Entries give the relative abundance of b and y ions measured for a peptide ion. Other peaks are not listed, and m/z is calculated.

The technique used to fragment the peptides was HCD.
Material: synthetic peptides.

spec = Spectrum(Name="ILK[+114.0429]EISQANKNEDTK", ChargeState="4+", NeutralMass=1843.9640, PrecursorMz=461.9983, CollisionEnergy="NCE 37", peaks=[(147.113, 370, "y1+"), (227.175, 130, "b2+"), (235.160, 10, "b3++"), (248.160, 999, "y2+"), (356.224, 50, "b5++"), (363.187, 120, "y3+"), (367.688, 30, "y6++"), (424.709, 40, "y7++"), (460.228, 80, "y8++"), (469.313, 70, "b3+"), (492.230, 100, "y4+"), (524.257, 30, "y9++"), (567.773, 210, "y10++"), (598.356, 90, "b4+"), (606.273, 290, "y5+"), (624.315, 70, "y11++"), (688.836, 60, "y12++"), (711.440, 10, "b5+"), (734.368, 140, "y6+"), (848.411, 130, "y7+"), (919.448, 180, "y8+"), (1047.506, 10, "y9+"), (1134.539, 50, "y10+"), (1247.623, 10, "y11+")])

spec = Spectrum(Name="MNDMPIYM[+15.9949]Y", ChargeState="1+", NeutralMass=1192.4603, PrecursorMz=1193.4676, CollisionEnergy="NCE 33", peaks=[(246.091, 70, "b2+"), (329.117, 260, "y2+"), (361.118, 999, "b3+"), (492.180, 519, "y3+"), (589.211, 140, "b5+"), (605.264, 20, "y4+"), (702.317, 789, "y5+"), (833.357, 40, "y6+"), (865.358, 20, "b7+"), (948.384, 20, "y7+")])

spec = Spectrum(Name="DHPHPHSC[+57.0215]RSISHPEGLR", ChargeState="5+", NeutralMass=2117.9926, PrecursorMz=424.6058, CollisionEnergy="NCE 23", peaks=[(244.106, 20, "b4++"), (253.093, 340, "b2+"), (286.164, 999, "y5++"), (345.224, 130, "y3+"), (350.146, 10, "b3+"), (361.162, 10, "b6++"), (398.209, 20, "y7++"), (466.902, 80, "y12+++"), (471.214, 20, "b12+++"), (474.267, 130, "y4+"), (487.205, 140, "b4+"), (512.588, 110, "y13+++"), (516.901, 180, "b13+++"), (544.939, 460, "y14+++"), (571.320, 80, "y5+"), (699.849, 30, "y12++"), (706.318, 80, "b12++")])

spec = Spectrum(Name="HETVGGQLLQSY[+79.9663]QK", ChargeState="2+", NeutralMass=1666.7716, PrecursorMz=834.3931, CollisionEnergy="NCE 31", peaks=[(147.113, 80, "y1+"), (267.109, 999, "b2+"), (275.171, 100, "y2+"), (368.156, 250, "b3+"), (467.225, 150, "b4+"), (518.201, 190, "y3+"), (524.246, 90, "b5+"), (605.233, 400, "y4+"), (709.326, 150, "b7+"), (733.292, 110, "y5+"), (822.410, 240, "b8+"), (846.376, 300, "y6+"), (935.495, 260, "b9+"), (959.460, 190, "y7+"), (1063.553, 190, "b10+"), (1144.540, 140, "y9+"), (1150.585, 40, "b11+"), (1201.561, 529, "y10+"), (1300.630, 230, "y11+"), (1393.615, 90, "b12+"), (1401.677, 569, "y12+"), (1530.720, 40, "y13+")])

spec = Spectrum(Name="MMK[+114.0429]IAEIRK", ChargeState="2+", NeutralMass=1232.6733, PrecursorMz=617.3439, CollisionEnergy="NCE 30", peaks=[(147.113, 120, "y1+"), (263.088, 120, "b2+"), (303.214, 170, "y2+"), (416.298, 290, "y3+"), (486.303, 579, "y7++"), (505.226, 619, "b3+"), (544.291, 110, "b8++"), (545.341, 250, "y4+"), (551.824, 539, "y8++"), (616.378, 979, "y5+"), (729.462, 999, "y6+"), (971.600, 549, "y7+"), (1102.640, 150, "y8+")])